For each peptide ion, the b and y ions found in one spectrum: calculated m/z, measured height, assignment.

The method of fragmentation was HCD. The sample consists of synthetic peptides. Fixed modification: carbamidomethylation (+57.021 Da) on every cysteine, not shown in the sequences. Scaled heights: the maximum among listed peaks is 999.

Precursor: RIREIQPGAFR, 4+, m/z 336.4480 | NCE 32
175.119/809 "y1"; 213.650/140 "b3^2+"; 274.153/120 "y5^2+"; 278.172/999 "b4^2+"; 322.187/619 "y2"; 334.714/649 "b5^2+"; 390.224/519 "b10^3+"; 393.224/589 "y3"; 398.743/709 "b6^2+"; 450.246/839 "y4"
475.780/50 "b8^2+"; 547.299/250 "y5"; 668.420/50 "b5"

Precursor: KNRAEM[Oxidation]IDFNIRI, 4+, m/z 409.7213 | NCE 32
132.102/116 "y1"; 201.147/35 "y3^2+"; 235.645/35 "b4^2+"; 249.459/93 "b6^3+"; 288.203/999 "y2"; 300.167/534 "b5^2+"; 373.684/976 "b6^2+"; 399.246/23 "b3"; 401.287/871 "y3"; 430.226/395 "b7^2+"
470.283/23 "b4"; 487.740/964 "b8^2+"; 515.330/558 "y4"; 561.274/58 "b9^2+"; 599.326/93 "b5"; 662.398/186 "y5"; 746.361/81 "b6"; 777.425/12 "y6"; 974.472/35 "b8"

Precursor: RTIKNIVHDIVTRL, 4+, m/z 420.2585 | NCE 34
132.102/50 "y1"; 244.663/10 "y4^2+"; 250.171/20 "b4^2+"; 258.156/390 "b2"; 288.203/50 "y2"; 307.193/120 "b5^2+"; 321.535/130 "b8^3+"; 359.877/230 "b9^3+"; 363.735/100 "b6^2+"; 371.240/460 "b3"
389.251/589 "y3"; 413.269/60 "b7^2+"; 427.248/460 "y7^2+"; 476.782/160 "y8^2+"; 481.798/200 "b8^2+"; 488.319/999 "y4"; 499.335/270 "b4"; 533.324/40 "y9^2+"; 539.312/280 "b9^2+"; 590.346/70 "y10^2+"
595.854/30 "b10^2+"; 601.403/370 "y5"; 613.378/60 "b5"; 654.393/10 "y11^2+"; 716.430/380 "y6"; 726.462/40 "b6"; 825.531/50 "b7"; 853.489/190 "y7"; 952.557/90 "y8"

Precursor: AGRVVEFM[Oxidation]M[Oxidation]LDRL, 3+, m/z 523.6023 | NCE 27
132.102/48 "y1"; 242.156/24 "b5^2+"; 285.167/24 "b3"; 288.203/143 "y2"; 306.677/95 "b6^2+"; 332.178/143 "y5^2+"; 380.211/262 "b7^2+"; 384.235/48 "b4"; 403.230/714 "y3"; 405.696/428 "y6^2+"
453.729/476 "b8^2+"; 479.230/404 "y7^2+"; 483.304/262 "b5"; 516.314/690 "y4"; 527.246/143 "b9^2+"; 612.346/856 "b6"; 663.349/999 "y5"; 719.352/95 "b12^2+"; 759.415/666 "b7"; 810.385/262 "y6"
906.450/166 "b8"; 957.453/48 "y7"; 1053.486/71 "b9"; 1086.496/48 "y8"

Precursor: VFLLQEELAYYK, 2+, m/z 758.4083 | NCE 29
147.113/190 "y1"; 247.144/999 "b2"; 310.176/60 "y2"; 360.228/509 "b3"; 473.239/170 "y3"; 544.277/170 "y4"; 657.361/100 "y5"; 786.403/100 "y6"; 915.446/420 "y7"; 1043.504/789 "y8"
1156.589/729 "y9"; 1269.672/529 "y10"

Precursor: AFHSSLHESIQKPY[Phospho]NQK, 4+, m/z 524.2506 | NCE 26
147.113/150 "y1"; 219.113/70 "b2"; 356.172/70 "b3"; 365.152/320 "y5^2+"; 390.693/220 "b7^2+"; 455.214/150 "b8^2+"; 484.561/190 "y11^3+"; 580.277/619 "y14^3+"; 593.287/240 "y9^2+"; 625.963/999 "y15^3+"
657.808/300 "y10^2+"; 729.297/300 "y5"

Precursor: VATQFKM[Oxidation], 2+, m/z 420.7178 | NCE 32
166.053/500 "y1"; 171.113/779 "b2"; 272.160/40 "b3"; 285.141/20 "y4^2+"; 294.148/969 "y2"; 335.665/70 "y5^2+"; 400.219/10 "b4"; 441.217/999 "y3"; 569.275/220 "y4"; 670.323/490 "y5"
741.360/330 "y6"

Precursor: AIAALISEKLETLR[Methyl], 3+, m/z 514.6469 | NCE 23
185.128/110 "b2"; 256.166/40 "b3"; 327.203/20 "b4"; 440.287/10 "b5"; 495.285/50 "y8^2+"; 532.309/10 "y4"; 551.827/90 "y9^2+"; 608.369/100 "y10^2+"; 643.888/150 "y11^2+"; 645.393/10 "y5"
679.406/999 "y12^2+"; 735.948/10 "y13^2+"; 989.563/20 "y8"